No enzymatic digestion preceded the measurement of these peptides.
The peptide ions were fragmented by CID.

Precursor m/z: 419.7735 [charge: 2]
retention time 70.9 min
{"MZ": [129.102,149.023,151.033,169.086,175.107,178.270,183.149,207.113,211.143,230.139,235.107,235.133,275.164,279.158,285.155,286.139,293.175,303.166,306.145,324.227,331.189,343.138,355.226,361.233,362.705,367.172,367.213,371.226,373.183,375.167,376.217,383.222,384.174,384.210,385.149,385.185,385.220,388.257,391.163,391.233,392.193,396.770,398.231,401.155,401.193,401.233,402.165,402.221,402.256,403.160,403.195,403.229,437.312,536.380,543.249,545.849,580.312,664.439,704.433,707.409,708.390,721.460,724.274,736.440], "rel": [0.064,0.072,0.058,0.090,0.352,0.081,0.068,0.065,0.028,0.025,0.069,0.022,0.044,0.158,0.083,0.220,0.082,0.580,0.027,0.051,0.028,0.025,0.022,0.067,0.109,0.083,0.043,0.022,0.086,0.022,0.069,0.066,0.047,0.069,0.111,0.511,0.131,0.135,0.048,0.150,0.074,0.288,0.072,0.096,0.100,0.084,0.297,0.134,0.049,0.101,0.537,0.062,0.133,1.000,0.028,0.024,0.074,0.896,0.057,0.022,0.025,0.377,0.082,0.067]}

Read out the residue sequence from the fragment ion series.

The 2+ precursor ion, m/z 419.7735, has neutral mass 837.532 Da.

b series, N-terminal residue first, counted from a proton (1.007):
b2 211.143: +210.136 = a gap consistent with L/I + P
b3 324.227: +113.084 = L/I
b4 437.312: +113.085 = L/I
b5 536.380: +99.068 = V
b6 664.439: +128.059 = Q
b7 721.460: +57.021 = G
The whole peptide (MH+ - H2O) lies 99.07 above the last b ion, matching V

That gives {210.136}LLVQGV; these steps do not settle the rest. Any L could be I.

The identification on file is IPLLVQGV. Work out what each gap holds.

Gap 210.136 -> IP (210.137)
Whole peptide: calculated 837.532 Da, measured 837.532.

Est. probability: 0.98
What each peak is:
- y2, 175.107
- a2, 183.149
- b2, 211.143
- y3-H2O, 285.155
- y3-NH3, 286.139
- y3, 303.166
- b3, 324.227
- b4, 437.312
- b5, 536.380
- b6, 664.439
- b7-NH3, 704.433
- b7, 721.460